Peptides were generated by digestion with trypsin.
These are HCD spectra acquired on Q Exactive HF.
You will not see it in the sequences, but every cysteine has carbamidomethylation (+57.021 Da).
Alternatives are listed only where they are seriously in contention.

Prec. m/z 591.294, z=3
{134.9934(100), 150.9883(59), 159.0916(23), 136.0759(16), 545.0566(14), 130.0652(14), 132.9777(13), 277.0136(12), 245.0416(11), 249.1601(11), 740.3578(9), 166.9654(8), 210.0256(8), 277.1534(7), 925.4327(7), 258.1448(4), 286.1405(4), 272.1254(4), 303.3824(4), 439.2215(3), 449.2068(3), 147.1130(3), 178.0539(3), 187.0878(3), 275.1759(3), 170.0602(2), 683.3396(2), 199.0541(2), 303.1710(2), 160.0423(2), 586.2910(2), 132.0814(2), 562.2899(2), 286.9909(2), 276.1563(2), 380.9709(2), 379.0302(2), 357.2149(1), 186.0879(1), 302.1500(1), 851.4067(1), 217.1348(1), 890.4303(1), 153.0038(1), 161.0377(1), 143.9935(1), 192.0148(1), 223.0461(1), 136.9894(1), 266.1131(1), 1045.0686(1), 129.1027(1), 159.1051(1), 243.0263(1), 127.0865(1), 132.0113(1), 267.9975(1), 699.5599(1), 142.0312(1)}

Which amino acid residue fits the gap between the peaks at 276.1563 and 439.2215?
The peaks are 163.0652 apart, matching tyrosine (Y) with residue mass 163.0633.

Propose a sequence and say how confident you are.
YLVDGLWGQGPFYEK
Confidence in the match: 99%

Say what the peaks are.
159.0916  W immonium
136.0759  Y immonium
249.1601  a(2)
740.3578  y(6)
277.1534  b(2)
925.4327  y(8)
258.1448  y(2)-H2O
286.1405  int. DGL
272.1254  int. VDG
439.2215  y(3)
147.1130  y(1)
683.3396  y(5)
586.2910  y(4)
276.1563  y(2)
302.1500  int. GPF
851.4067  y(7)-NH3
129.1027  y(1)-H2O

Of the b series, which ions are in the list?
b2.

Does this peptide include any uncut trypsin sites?
No site was missed.